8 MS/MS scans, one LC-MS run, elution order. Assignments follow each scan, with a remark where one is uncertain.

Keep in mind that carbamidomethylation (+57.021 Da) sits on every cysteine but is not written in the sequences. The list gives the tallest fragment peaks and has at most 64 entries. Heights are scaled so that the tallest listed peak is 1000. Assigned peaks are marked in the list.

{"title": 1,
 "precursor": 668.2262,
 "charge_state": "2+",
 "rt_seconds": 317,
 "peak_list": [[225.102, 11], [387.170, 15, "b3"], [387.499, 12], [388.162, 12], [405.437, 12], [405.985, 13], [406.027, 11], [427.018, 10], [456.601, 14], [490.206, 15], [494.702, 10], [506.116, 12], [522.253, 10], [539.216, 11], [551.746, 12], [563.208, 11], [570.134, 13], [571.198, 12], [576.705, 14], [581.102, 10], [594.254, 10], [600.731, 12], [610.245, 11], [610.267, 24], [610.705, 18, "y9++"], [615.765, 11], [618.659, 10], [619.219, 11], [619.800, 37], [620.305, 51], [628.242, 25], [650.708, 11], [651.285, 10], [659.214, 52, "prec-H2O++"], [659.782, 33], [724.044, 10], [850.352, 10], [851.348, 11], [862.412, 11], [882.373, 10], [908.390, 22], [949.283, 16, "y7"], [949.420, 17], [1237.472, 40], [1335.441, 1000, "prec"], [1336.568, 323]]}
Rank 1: DRDGY(ph)SY(ph)GSR
Posterior probability: 30%
Next best: DRDGY(ph)S(ph)YGSR [10%]; DRDGY(ph)SYGS(ph)R [5%]; DRDGYS(ph)Y(ph)GSR [5%]
These differ only in where the modification sits.

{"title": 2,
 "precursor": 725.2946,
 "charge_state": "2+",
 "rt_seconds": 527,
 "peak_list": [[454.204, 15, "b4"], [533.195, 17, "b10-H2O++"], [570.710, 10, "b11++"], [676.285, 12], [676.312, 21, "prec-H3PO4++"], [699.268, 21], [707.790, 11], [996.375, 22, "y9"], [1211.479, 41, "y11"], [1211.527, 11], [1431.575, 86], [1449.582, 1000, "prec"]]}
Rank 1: THSQGGY(ph)GSQGYK
Posterior probability: 60%
Next best: THSQGGYGS(ph)QGYK [15%]; THSQGGYGSQGY(ph)K [10%]
These differ only in where the modification sits.

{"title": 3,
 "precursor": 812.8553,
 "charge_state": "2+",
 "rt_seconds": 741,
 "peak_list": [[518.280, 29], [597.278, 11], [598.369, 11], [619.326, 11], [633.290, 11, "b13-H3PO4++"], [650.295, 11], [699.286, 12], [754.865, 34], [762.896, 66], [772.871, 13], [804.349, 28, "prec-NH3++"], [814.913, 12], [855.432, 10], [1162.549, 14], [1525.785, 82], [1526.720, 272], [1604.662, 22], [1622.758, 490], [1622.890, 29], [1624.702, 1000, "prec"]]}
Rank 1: HEVSASTQST(ph)PASSR
Posterior probability: 10%
Next best: HEVSASTQSTPAS(ph)SR [10%]; HEVSASTQS(ph)TPASSR [10%]; HEVSAS(ph)TQSTPASSR [10%]
These differ only in where the modification sits.

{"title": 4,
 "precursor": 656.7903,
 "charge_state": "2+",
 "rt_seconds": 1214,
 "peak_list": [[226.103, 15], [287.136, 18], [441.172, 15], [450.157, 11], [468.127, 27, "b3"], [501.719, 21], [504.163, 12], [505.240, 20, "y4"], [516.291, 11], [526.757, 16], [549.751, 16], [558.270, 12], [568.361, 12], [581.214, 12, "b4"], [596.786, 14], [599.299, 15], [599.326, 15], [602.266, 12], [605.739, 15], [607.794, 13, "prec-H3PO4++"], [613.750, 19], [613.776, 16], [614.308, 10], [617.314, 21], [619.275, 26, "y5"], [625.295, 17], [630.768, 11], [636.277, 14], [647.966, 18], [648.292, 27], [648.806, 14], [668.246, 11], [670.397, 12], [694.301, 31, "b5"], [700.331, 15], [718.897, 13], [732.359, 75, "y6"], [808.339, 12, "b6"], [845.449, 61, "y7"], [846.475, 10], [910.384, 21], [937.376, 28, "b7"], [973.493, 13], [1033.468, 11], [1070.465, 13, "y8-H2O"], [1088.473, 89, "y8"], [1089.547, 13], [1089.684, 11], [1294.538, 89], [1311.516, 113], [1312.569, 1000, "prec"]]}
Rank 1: SHY(ph)LLNESNR
Posterior probability: 99%
Next best: none found

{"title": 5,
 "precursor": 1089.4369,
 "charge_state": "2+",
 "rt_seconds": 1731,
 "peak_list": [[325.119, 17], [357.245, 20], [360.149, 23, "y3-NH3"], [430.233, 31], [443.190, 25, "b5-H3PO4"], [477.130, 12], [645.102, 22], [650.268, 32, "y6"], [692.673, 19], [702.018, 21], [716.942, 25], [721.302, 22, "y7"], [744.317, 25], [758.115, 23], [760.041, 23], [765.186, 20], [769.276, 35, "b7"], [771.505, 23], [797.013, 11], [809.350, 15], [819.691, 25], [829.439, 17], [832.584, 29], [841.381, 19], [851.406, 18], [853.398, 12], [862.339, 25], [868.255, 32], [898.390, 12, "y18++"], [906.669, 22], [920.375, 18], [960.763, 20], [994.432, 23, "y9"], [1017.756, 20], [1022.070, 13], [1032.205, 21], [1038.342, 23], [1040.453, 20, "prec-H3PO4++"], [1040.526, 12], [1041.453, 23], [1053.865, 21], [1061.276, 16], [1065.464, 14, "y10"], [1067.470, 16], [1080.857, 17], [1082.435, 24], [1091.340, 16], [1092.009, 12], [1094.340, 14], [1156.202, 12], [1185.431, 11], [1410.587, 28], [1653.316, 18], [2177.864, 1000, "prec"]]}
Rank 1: S(ph)QSGTLDGESAAWSASGEDSR
Posterior probability: 30%
Next best: SQSGT(ph)LDGESAAWSASGEDSR [30%]; SQS(ph)GTLDGESAAWSASGEDSR [15%]; SQSGTLDGES(ph)AAWSASGEDSR [15%]
These differ only in where the modification sits.

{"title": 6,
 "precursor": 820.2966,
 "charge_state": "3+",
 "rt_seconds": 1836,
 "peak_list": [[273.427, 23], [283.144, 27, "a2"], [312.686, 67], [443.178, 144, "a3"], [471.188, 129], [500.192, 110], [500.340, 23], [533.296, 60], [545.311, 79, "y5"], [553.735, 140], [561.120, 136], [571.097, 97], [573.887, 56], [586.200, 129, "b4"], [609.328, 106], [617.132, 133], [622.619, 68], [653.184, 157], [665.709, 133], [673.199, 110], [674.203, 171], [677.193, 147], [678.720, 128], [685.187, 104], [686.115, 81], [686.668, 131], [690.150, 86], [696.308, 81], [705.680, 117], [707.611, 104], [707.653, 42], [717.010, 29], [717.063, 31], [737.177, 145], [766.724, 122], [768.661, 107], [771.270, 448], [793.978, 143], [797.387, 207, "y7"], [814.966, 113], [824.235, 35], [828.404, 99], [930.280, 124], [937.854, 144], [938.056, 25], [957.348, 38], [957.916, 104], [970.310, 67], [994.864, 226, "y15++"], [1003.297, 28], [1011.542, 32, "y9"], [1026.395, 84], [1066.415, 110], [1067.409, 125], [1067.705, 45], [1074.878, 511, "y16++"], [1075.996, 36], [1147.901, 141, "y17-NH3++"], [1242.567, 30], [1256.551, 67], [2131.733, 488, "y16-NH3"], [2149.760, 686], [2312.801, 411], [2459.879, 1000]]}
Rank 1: FYCDY(ph)CDTY(ph)LTHDSPSVR
Posterior probability: 75%
Next best: FYCDYCDTY(ph)LT(ph)HDSPSVR [5%]; FYCDYCDT(ph)Y(ph)LTHDSPSVR [5%]
These differ only in where the modification sits.

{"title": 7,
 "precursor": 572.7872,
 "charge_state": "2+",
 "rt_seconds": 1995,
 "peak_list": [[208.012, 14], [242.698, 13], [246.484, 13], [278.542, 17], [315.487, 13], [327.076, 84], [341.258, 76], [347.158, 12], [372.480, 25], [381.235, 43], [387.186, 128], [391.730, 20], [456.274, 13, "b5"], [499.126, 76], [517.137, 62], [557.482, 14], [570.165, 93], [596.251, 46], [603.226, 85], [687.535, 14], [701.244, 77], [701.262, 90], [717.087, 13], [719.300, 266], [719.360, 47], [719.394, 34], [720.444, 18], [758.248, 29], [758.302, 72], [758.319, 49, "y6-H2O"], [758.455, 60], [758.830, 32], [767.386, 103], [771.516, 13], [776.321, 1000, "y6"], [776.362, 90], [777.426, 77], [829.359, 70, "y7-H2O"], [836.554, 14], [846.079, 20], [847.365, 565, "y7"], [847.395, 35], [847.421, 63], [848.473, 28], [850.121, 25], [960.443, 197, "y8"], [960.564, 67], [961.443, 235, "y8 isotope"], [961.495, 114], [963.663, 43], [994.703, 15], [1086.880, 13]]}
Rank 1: LALASLGY(ph)EK
Posterior probability: 90%
Next best: none found

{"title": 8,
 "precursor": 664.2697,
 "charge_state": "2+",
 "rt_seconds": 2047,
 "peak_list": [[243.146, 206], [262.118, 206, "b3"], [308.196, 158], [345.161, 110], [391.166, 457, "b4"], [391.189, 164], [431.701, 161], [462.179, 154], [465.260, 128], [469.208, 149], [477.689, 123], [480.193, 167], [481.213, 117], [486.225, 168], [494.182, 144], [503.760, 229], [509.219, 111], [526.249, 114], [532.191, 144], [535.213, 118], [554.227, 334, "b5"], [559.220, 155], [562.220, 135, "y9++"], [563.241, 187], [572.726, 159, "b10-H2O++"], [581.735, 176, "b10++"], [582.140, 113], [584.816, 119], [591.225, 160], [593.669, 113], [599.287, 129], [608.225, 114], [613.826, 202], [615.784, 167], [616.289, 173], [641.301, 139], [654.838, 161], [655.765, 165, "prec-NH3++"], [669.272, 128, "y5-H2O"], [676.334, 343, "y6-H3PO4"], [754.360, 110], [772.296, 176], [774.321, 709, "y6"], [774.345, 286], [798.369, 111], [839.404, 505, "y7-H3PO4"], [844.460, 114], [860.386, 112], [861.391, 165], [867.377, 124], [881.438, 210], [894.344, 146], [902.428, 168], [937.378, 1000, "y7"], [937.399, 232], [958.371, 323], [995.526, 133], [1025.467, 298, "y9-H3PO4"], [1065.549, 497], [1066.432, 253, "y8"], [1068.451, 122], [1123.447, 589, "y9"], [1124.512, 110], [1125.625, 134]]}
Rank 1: GFGEYSRS(ph)PTF
Posterior probability: 90%
Next best: GFGEYSRSPT(ph)F [5%]
These differ only in where the modification sits.

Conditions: The sample material stems from Homo sapiens. Sample conditions: strain: HEK293T; material: cell lysate; extract: TiO2 phosphopeptide enrichment. The peptides come from proteins digested with trypsin.